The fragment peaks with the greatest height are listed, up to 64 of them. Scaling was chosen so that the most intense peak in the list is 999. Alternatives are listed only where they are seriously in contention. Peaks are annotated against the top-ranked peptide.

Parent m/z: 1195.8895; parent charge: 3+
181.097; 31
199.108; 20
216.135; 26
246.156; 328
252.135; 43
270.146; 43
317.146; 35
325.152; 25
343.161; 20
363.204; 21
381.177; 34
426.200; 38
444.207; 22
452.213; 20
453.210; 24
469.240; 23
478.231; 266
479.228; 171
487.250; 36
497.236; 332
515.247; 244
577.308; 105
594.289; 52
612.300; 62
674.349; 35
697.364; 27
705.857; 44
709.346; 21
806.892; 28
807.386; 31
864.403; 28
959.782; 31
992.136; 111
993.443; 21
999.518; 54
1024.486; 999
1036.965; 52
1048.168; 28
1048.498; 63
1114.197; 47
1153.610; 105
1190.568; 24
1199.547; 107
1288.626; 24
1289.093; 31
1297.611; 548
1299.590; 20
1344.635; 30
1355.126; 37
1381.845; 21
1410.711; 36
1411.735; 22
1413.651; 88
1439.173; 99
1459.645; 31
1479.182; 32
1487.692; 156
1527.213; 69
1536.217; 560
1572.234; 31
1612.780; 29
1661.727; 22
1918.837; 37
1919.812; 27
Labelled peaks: {"y2 +AR": 246.156, "y3++ +D": 181.097, "y7": 697.364, "y12": 1153.610, "y12++": 577.308, "y15 +AAD": 1410.711, "y15++": 705.857, "y17 +SD": 1612.780, "y17++": 806.892, "y18++ +D": 864.403, "y21++ +TED": 1036.965, "y24++ +PLD": 1199.547, "y26++ +PV": 1297.611, "y27++ +D": 1355.126, "y29++ +PA": 1439.173, "y30++ +P": 1487.692, "y31++ +P": 1536.217, "y34+++ +PTA": 1114.197, "b4": 343.161, "b5 +T": 444.207, "b6 +A": 515.247, "b7 +P": 612.300, "b8 +P": 709.346, "y26-NH3++": 1289.093, "y30-NH3++": 1479.182, "y31-H2O++": 1527.213, "b4-H2O": 325.152, "b5-H2O": 426.200, "b6-H2O": 497.236, "b7-H2O": 594.289, "a6": 487.250, "int(PT)": 199.108, "int(PTA-H2O)": 252.135, "int(PTA)": 270.146, "int(APPP)": 363.204, "int(PPAD)": 381.177, "int(PAAPD)": 452.213, "int(PPPAD)": 478.231}
Interpretation: TGSPTAPPPADPVPLDTEDDSDAADGTAARPAAPDAR
Probability correct: 90%
Molecular formula: C149H233N43O60 | Mass error: -1.0 ppm | Matched intensity: 65% | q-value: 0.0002 | Neutral mass: 3584.647 Da

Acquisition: Digestion was done with trypsin. Spectra from LTQ Orbitrap Elite, fragmentation method HCD.